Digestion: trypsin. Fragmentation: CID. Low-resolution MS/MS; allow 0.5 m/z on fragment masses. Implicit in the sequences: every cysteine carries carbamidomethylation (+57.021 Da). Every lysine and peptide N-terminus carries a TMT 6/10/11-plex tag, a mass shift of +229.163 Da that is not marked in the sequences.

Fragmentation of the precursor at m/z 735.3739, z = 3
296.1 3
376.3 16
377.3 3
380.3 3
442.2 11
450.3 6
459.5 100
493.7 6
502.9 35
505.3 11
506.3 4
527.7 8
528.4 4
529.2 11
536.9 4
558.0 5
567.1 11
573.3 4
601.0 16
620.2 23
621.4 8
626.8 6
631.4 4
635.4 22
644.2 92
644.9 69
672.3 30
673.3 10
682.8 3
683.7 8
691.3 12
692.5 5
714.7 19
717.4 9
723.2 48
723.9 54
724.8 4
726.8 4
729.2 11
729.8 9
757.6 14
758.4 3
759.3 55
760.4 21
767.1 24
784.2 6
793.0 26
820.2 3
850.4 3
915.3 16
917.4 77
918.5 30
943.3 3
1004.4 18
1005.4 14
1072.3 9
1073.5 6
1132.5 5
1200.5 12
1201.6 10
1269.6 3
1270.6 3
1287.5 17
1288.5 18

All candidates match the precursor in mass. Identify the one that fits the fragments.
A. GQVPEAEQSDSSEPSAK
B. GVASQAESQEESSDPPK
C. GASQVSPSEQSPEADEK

C, GASQVSPSEQSPEADEK. Series b and y, matched ions: 5 for A, 3 for B and 21 for C.

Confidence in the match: 0.99
Peak assignments: 376.3 = y1, 505.3 = y2, 620.2 = y3, 691.3 = y4, 820.2 = y5, 917.4 = y6, 459.5 = y6++, 1004.4 = y7, 502.9 = y7++, 1132.5 = y8, 567.1 = y8++, 631.4 = y9++, 723.2 = y11++, 767.1 = y12++, 573.3 = b4, 672.3 = b5, 759.3 = b6, 943.3 = b8, 536.9 = b9++, 1200.5 = b10, 601.0 = b10++, 1287.5 = b11, 644.2 = b11++, 793.0 = b14++, 850.4 = b15++, 527.7 = b9-H2O++, 1269.6 = b11-H2O, 1270.6 = b11-NH3, 635.4 = b11-H2O++, 757.6 = b13++ or y12-H2O++, 377.3 = y1 13C, 506.3 = y2 13C, 621.4 = y3 13C, 692.5 = y4 13C, 760.4 = b6 13C, 918.5 = y6 13C, 1005.4 = y7 13C, 1201.6 = b10 13C